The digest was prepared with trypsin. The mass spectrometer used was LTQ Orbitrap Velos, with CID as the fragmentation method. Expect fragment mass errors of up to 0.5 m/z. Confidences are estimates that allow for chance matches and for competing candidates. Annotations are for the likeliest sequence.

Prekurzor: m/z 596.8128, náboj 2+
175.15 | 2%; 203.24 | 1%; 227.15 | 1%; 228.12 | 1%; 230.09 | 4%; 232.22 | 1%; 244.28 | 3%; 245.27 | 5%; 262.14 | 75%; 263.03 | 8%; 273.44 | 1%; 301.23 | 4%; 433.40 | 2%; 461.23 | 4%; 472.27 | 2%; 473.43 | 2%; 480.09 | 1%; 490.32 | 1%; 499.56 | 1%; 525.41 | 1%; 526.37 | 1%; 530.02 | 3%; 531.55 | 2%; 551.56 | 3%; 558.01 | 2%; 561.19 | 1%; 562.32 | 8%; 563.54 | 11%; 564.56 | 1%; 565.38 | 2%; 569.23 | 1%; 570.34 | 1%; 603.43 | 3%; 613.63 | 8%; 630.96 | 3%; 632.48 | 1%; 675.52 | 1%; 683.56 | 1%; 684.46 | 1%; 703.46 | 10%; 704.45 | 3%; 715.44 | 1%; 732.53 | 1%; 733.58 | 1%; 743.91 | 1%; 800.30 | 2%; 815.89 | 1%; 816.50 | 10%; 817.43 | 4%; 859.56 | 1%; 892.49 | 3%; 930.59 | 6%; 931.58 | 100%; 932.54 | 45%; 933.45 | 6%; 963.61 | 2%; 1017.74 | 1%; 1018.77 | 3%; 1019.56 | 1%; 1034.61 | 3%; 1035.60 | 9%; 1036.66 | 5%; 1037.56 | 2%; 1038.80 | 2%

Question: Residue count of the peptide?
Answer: Length: 8 residues.

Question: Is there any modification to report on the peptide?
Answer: Yes, it carries a TMT 6/10/11-plex tag on the N-terminus and carbamidomethylation on C2.

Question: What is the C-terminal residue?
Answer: Arginine, symbol R.

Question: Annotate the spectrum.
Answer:
262.14  y2+ +SR
603.43  y5+ +ILD
892.49  y7+ +C(+57.02)E
301.23  b1+ +(+229.16)-A
461.23  b2+ +C(+57.02)
703.46  b4+ +EI
816.50  b5+ +L
931.58  b6+ +D
244.28  y2-H2O+
245.27  y2-NH3+
473.43  y4-NH3+
433.40  a2+
562.32  a3+
704.45  b4+ isotope
817.43  b5+ isotope
932.54  b6+ isotope

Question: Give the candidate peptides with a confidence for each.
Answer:
1. (+229.16)-AC(+57.02)EILDSR (prob. 0.99)

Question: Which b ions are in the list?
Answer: b1, b2, b4, b5 and b6.